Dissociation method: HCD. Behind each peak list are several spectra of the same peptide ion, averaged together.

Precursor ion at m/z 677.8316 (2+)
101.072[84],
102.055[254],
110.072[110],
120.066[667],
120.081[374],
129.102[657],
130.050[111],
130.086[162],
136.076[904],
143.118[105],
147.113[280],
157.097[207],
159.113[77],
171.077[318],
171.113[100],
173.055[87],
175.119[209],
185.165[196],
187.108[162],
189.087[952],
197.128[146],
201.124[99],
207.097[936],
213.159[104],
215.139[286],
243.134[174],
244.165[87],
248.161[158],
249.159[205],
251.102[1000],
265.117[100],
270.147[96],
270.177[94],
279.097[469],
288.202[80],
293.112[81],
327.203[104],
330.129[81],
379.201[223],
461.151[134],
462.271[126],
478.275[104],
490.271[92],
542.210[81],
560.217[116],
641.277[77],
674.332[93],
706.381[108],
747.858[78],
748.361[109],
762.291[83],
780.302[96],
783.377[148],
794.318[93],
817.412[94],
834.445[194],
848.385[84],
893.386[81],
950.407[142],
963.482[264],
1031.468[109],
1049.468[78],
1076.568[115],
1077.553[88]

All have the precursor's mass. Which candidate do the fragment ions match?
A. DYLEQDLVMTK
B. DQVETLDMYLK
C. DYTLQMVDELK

Choice A, DYLEQDLVMTK.

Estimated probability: 99%
Assigned peaks: 251.102 [a2] | 136.076 [Y immonium] | 129.102 [y1-18] | 279.097 [b2] | 147.113 [y1] | 963.482 [y8] | 102.055 [E immonium] | 379.201 [y3] | 834.445 [y7] | 130.086 [y1-17] | 248.161 [y2] | 1076.568 [y9] | 706.381 [y6] | 478.275 [y4] | 817.412 [y7-17] | 1077.553 [y9 isotope] | 101.072 [Q immonium]